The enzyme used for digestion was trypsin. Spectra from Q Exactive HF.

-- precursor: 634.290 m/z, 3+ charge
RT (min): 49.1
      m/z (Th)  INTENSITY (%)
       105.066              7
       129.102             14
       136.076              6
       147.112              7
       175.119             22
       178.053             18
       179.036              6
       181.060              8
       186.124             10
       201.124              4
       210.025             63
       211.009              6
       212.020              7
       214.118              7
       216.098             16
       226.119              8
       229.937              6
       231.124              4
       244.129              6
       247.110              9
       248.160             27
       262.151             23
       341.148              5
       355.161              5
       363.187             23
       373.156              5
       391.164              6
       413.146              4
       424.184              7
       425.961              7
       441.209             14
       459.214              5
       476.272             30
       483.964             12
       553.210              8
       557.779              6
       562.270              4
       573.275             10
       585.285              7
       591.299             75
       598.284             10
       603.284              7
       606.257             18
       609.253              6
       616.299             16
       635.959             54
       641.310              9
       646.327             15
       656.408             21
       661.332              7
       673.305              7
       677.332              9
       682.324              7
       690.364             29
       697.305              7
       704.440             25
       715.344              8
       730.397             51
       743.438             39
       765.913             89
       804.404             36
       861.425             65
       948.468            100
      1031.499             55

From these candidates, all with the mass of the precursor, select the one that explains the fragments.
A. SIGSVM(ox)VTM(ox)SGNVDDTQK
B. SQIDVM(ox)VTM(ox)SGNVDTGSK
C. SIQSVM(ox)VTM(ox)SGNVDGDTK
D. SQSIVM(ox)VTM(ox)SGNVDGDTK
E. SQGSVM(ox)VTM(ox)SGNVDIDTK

Select E (SQGSVM(ox)VTM(ox)SGNVDIDTK). Matched b and y ion counts: 3 for A, 2 for B, 4 for C, 4 for D and 12 for E.

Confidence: very strong
Peak assignments: 147.112 = y1 | 248.160 = y2 | 363.187 = y3 | 476.272 = y4 | 591.299 = y5 | 690.364 = y6 | 804.404 = y7 | 861.425 = y8 | 948.468 = y9 | 216.098 = b2 | 459.214 = b5 | 606.257 = b6 | 129.102 = y1-H2O | 1031.499 = y10-CH4SO | 441.209 = b5-H2O | 226.119 = int. GSV-H2O | 244.129 = int. GSV | 391.164 = int. GSVM(ox)